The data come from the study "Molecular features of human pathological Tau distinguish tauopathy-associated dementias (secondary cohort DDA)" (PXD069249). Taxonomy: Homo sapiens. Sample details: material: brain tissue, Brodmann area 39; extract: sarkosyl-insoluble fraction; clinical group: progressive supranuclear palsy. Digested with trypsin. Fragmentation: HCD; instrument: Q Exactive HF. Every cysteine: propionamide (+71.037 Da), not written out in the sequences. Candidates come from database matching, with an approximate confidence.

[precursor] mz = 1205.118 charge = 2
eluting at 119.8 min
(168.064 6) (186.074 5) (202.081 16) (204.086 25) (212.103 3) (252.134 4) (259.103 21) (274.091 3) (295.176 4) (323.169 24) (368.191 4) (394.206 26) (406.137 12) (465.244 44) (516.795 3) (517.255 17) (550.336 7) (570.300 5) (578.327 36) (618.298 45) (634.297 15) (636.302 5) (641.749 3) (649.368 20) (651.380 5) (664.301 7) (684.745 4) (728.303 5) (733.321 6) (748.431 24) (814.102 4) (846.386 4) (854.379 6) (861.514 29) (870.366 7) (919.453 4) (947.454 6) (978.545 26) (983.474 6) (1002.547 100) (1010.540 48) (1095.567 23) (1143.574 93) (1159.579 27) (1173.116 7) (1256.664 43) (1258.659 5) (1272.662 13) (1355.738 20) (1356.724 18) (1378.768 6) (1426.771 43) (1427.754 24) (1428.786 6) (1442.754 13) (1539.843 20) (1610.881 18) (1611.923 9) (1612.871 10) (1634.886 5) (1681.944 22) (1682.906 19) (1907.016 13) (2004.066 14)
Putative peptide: NSGM[Oxidation]PPGAAAIAVLPVTLDTPMNR, probability 0.99
Elemental formula: C103H173N29O33S2 | Theoretical neutral mass: 2408.2192 Da | Share of listed intensity explained: 60% | Backbone bonds with an ion: 15 of 23 | Protein: Dihydropteridine reductase (QDPR, P09417) | Location: 168-191 | Neutral mass: 2408.221 Da
Ions assigned: 202.08 is b2; 252.13 is internal PPG; 259.10 is b3; 323.17 is internal PPGA; 368.19 is internal PGAAA; 394.21 is internal PPGAA; 406.14 is b4; 465.24 is internal PPGAAA; 517.26 is y4; 618.30 is y5; 664.30 is b8-CH4SO; 728.30 is b8; 733.32 is y6; 870.37 is b10; 919.45 is b11-CH4SO; 947.45 is y8; 983.47 is b11; 1002.55 is y20²⁺; 1095.57 is y22-H2O²⁺; 1143.57 is y10; 1173.12 is precursor-CH4SO²⁺; 1256.66 is y11; 1355.74 is y12; 1426.77 is y13; 1539.84 is y14; 1610.88 is y15; 1681.94 is y16; 1907.02 is y19; 2004.07 is y20